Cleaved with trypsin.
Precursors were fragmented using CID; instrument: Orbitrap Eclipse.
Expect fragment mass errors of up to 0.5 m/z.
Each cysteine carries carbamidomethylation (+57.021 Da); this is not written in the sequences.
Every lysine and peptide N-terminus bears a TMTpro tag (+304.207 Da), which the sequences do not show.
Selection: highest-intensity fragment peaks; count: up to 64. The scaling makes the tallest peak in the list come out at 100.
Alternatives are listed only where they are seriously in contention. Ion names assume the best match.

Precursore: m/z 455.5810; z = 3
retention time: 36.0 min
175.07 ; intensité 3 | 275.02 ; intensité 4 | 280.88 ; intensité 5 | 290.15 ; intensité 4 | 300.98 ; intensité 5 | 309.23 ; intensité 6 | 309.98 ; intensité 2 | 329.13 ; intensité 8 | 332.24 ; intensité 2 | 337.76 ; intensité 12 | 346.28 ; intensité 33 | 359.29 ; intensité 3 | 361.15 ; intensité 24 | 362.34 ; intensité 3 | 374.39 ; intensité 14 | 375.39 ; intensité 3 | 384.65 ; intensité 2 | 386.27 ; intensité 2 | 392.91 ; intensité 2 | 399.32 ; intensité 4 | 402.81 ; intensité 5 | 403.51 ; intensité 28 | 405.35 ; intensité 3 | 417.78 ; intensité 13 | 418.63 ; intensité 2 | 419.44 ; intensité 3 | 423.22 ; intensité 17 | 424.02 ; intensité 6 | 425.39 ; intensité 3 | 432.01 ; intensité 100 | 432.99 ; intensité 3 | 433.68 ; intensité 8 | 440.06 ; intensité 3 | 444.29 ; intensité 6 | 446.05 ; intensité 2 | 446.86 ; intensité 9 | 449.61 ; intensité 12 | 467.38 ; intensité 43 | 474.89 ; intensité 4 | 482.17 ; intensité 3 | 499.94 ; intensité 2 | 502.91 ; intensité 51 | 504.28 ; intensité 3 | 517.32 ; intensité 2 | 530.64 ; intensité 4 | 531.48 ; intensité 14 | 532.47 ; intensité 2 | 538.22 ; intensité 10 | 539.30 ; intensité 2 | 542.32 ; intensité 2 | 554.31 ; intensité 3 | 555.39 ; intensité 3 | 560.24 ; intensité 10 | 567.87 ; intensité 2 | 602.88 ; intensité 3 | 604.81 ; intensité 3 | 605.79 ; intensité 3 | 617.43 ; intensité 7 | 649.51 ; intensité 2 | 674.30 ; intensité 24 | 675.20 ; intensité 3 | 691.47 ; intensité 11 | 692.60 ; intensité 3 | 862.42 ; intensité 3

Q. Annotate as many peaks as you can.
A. 432.01 b6²⁺ or y4; 502.91 b8²⁺; 467.38 b7²⁺; 346.28 b3²⁺; 403.51 b5²⁺; 674.30 y8; 361.15 y3; 423.22 b6-H2O²⁺ or b6-NH3²⁺; 531.48 b2; 417.78 y9²⁺; 337.76 y8²⁺; 449.61 p-H2O³⁺; 691.47 b3; 538.22 b9²⁺; 560.24 y6; 617.43 y7; 309.23 y7²⁺; 290.15 y2; 675.20 y8 13C; 692.60 b3 13C; 175.07 y1; 862.42 b6; 362.34 y3 13C; 532.47 b2 13C

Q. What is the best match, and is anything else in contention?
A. LLCGGGAAADR
ID confidence: near certain

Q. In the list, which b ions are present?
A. b2, b3, b5, b6, b7, b8 and b9.